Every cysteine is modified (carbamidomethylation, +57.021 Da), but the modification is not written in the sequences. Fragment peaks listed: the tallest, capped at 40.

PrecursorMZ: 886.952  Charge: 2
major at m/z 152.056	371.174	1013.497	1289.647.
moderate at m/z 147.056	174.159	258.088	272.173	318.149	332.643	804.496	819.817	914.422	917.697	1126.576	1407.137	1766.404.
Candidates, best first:
1. LPCIYLVDS(+27.99)GGANLPR: 35%
2. none of these: 65%
Peak annotations:
ion	m/z
internal PC	258.088
y2	272.173
b3	371.174
y9	914.422
y10	1013.497
y11	1126.576
y12	1289.647

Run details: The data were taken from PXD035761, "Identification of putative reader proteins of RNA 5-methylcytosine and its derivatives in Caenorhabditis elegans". The sample was prepared from Caenorhabditis elegans. The sample: material: whole worm lysate, RNA bait pulldown; time: gravid adult; medium: NGM plates with E. coli HB101. Peptides were generated by digestion with trypsin. The peptides were measured on Q Exactive. Note that fragments of known charge are reported as if singly charged.